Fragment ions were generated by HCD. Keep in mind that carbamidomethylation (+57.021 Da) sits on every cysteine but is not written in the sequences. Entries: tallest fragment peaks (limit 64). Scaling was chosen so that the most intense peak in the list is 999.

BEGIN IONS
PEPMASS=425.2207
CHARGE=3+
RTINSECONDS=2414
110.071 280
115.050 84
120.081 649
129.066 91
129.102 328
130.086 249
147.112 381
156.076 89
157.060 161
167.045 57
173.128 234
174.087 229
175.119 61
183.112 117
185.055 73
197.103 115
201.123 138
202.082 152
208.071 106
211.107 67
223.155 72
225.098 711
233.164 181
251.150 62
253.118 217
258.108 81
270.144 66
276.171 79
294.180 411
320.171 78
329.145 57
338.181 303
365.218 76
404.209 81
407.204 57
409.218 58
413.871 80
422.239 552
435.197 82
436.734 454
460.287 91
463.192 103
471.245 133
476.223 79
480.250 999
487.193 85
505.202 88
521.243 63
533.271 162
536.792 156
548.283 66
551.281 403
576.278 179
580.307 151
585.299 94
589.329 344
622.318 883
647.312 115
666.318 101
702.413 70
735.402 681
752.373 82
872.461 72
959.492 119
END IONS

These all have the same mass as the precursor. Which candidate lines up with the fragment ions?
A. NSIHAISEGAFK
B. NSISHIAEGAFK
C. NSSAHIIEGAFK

Choose B, NSISHIAEGAFK.

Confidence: very strong
Identified fragments:
147.112	y1
294.180	y2
365.218	y3
183.112	y3++
422.239	y4
551.281	y5
622.318	y6
735.402	y7
872.461	y8
436.734	y8++
959.492	y9
480.250	y9++
536.792	y10++
580.307	y11++
202.082	b2
129.102	y1-H2O
130.086	y1-NH3
276.171	y2-H2O
533.271	y5-H2O
471.245	y9-H2O++
185.055	b2-NH3
521.243	b5-H2O
174.087	a2
129.066	internal-GA
173.128	internal-SI-CO
197.103	internal-SH-CO
201.123	internal-SI
223.155	internal-HI-CO
225.098	internal-SH
251.150	internal-HI
258.108	internal-AEG
320.171	internal-ISH-H2O
329.145	internal-AEGA
338.181	internal-ISH
409.218	internal-SHIA
110.071	immonium H
120.081	immonium F